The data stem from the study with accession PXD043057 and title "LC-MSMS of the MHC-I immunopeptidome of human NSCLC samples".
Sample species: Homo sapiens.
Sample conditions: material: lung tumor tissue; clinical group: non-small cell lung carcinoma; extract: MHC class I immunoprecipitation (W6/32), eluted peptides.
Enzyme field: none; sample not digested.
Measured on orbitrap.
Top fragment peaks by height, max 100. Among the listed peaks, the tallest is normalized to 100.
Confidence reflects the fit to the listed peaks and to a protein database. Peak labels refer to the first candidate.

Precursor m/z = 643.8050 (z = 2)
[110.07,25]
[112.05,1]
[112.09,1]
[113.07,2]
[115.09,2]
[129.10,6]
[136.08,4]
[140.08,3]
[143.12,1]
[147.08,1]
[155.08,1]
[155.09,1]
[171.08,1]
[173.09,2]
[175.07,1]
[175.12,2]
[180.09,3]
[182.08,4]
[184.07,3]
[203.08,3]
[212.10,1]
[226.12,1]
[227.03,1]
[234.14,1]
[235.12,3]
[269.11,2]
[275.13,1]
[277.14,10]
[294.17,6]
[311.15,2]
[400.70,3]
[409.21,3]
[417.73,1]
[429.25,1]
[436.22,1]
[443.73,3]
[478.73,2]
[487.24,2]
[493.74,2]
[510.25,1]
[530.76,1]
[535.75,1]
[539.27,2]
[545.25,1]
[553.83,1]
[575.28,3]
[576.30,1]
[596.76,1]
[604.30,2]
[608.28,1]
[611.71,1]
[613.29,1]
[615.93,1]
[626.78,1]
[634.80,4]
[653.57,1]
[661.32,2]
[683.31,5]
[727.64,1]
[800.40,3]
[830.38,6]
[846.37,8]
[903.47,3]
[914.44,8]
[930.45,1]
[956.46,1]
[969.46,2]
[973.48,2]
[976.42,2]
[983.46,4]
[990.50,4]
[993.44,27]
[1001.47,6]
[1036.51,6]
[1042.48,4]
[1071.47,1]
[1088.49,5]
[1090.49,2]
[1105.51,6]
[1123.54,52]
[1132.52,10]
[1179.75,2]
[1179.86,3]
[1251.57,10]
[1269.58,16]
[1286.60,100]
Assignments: 182.08 y1 +Y, 269.11 y2 +S, 683.31 y6, 846.37 y7 +Y, 993.44 y8 +F, 575.28 y9²⁺ +R, 294.17 b2 +HR, 604.30 b4 +FY, 661.32 b5 +G, 409.21 b6²⁺ +R, 608.28 y5-H2O, 976.42 y8-NH3, 1132.52 y9-NH3, 277.14 b2-NH3, 800.40 b6-NH3, 400.70 b6-NH3²⁺, 914.44 b7-NH3, 1001.47 b8-NH3, 576.30 a4, 634.80 precursor-H2O²⁺, 1286.60 precursor, 110.07 imm. H, 112.09 imm. R-NH3, 136.08 imm. Y
Best match: HRFYGRNSSY (prob. 99%)
Calculated mass: 1285.5952 Da
Explained intensity: 54%
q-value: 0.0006
Measured neutral mass: 1285.595 Da
Order taken from the database: N7-S8